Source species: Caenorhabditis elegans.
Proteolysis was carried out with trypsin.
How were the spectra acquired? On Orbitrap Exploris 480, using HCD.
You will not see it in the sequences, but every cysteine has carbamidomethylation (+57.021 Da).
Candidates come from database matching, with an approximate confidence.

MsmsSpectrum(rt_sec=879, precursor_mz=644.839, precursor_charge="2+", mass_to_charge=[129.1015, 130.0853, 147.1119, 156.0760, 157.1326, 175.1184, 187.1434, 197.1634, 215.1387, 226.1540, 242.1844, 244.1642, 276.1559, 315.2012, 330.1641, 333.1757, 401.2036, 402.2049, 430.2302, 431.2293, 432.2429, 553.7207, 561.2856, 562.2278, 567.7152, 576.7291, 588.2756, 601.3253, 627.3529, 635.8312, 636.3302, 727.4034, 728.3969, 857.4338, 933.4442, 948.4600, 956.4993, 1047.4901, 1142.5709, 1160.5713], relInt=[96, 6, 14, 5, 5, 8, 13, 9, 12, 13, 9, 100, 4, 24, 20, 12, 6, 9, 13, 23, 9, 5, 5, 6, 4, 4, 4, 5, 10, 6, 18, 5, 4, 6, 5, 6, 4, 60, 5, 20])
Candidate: KIGGGSEVEVGEK
Assignment confidence: 99%
Runners-up: none in contention
PTMs: none | Elemental formula: C54H93N15O21 | Calculated mass: 1287.6670 Da | Bonds covered: 8 of 12 | Neutral mass: 1287.663 Da | Peptide ends: one end was not made by the enzyme
Peak annotations: 129.1015 = y(1)-H2O, 130.0853 = y(1)-NH3, 147.1119 = y(1), 242.1844 = b(2), 276.1559 = y(2), 333.1757 = y(3), 432.2429 = y(4), 561.2856 = y(5), 635.8312 = precursor-H2O++, 636.3302 = precursor-NH3++, 728.3969 = b(8), 857.4338 = b(9), 933.4442 = y(9), 956.4993 = b(10), 1047.4901 = y(11), 1142.5709 = b(12), 1160.5713 = y(12)